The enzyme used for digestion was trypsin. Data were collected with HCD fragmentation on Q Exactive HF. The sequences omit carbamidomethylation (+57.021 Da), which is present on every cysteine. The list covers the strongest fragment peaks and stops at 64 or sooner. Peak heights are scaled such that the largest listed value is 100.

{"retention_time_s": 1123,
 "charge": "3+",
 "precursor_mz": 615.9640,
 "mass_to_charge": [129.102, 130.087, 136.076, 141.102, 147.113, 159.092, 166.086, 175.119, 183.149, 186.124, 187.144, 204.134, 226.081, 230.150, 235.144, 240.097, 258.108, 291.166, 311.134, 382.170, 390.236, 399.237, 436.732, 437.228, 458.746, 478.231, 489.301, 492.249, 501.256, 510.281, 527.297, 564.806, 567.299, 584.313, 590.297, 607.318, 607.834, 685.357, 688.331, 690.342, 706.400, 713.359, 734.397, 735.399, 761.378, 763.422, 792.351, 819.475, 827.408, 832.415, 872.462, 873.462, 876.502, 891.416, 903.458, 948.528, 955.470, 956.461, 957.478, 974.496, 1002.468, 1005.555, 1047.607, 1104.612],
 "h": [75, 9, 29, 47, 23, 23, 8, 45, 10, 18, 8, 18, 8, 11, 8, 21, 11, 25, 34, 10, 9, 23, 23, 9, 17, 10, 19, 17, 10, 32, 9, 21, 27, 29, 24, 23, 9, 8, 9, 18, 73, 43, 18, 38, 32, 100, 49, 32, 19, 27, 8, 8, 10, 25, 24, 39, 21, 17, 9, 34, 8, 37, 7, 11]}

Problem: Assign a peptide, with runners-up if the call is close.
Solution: RIEQGENQLSDWQDK, secure

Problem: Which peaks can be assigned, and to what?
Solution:
ion	m/z
y1-H2O	129.102
y1-NH3	130.087
y1	147.113
immonium W	159.092
b3	399.237
b8(2+)	478.231
b4	527.297
b5-NH3	567.299
b5	584.313
b6	713.359
b7	827.408
y7	891.416
b8	955.470
y8-NH3	1002.468

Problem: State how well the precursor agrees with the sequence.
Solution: The mass error is +2.6 ppm, as the calculated m/z is 615.9624.

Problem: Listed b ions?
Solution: b3, b4, b5, b6, b7 and b8.